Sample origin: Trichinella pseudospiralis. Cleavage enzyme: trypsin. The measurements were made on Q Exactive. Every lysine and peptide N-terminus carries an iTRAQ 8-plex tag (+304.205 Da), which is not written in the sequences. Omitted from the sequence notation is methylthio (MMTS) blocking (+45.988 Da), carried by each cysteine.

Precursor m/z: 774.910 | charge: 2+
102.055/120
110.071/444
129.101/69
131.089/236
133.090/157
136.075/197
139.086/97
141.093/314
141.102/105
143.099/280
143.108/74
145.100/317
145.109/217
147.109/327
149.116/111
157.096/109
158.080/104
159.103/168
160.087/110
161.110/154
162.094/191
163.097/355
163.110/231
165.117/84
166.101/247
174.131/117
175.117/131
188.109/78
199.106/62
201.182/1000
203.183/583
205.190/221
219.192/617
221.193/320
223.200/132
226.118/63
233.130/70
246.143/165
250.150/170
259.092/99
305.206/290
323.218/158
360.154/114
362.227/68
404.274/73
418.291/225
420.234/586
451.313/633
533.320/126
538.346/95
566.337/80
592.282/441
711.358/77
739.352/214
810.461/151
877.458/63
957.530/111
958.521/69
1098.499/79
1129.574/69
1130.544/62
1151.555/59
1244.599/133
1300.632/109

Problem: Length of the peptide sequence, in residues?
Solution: Number of residues: 8.

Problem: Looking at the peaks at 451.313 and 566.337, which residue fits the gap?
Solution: Between the peaks lies a gap of 115.024, matching aspartate (D), for which the residue mass is 115.027.

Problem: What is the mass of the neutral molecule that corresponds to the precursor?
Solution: In daltons, 1547.805, from (m/z − 1.00728) × 2.

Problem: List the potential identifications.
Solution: N[Deamidated]GDFPFDK (confidence 99%)

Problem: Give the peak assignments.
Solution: y1 = 451.313, b1 = 420.234, b3 = 592.282, b4 = 739.352, y4 = 810.461, y5 = 957.530, y2 = 566.337, b7 = 1098.499, a4 = 711.358, y7 = 1129.574

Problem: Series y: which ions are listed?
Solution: y1, y2, y4, y5 and y7.

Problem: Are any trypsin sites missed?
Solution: There are none.